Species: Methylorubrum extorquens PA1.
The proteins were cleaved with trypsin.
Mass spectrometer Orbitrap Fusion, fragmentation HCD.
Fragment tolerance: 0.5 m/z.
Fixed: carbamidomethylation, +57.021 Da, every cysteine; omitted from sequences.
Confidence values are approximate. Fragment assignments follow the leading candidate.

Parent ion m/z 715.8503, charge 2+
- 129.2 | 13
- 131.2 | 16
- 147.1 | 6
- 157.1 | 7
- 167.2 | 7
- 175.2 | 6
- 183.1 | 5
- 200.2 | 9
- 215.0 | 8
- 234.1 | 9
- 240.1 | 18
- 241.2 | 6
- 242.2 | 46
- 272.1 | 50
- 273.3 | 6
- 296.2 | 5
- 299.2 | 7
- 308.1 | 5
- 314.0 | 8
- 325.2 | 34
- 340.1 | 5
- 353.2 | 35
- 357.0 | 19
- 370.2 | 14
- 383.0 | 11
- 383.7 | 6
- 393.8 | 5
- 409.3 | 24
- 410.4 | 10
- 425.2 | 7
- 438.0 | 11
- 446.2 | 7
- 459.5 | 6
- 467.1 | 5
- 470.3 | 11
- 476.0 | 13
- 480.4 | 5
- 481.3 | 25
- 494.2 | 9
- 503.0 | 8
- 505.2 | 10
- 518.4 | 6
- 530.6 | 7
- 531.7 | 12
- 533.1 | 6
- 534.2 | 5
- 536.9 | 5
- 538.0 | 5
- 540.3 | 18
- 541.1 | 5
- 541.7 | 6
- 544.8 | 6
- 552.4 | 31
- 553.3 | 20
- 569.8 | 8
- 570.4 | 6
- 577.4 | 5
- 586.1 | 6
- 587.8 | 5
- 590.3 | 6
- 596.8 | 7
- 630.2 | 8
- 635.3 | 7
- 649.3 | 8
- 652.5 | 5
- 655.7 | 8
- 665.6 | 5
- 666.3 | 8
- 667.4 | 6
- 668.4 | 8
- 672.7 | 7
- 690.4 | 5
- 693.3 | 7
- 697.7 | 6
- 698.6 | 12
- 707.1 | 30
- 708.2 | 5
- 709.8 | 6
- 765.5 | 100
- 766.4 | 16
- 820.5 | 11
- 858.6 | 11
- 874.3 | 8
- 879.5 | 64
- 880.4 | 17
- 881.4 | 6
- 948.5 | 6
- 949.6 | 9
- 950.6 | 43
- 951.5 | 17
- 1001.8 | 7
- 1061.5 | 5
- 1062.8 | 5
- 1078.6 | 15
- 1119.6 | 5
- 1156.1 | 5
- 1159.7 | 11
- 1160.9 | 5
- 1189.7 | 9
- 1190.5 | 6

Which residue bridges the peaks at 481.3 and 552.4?
gap=71.1; residue=alanine (A); residue mass=71.0

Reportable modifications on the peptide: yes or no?
Yes, the following: cyclisation to pyroglutamate on the N-terminus.

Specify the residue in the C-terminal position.
Arginine [R].

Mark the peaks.
175.2 (y1) | 272.1 (y2) | 409.3 (y3) | 540.3 (y4) | 668.4 (y5) | 765.5 (y6) | 879.5 (y7) | 950.6 (y8) | 476.0 (y8^2) | 1078.6 (y9) | 240.1 (b2) | 353.2 (b3) | 481.3 (b4) | 552.4 (b5) | 666.3 (b6) | 1159.7 (b10) | 157.1 (y1-H2O) | 1061.5 (y9-NH3) | 649.3 (b6-NH3) | 325.2 (a3) | 707.1 (prec-H2O^2) | 766.4 (y6+i) | 880.4 (y7+i) | 951.5 (y8+i)

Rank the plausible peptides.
{"(-17.03)-QQIQANPQMHPR": 0.99}

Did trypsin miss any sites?
No missed cleavages.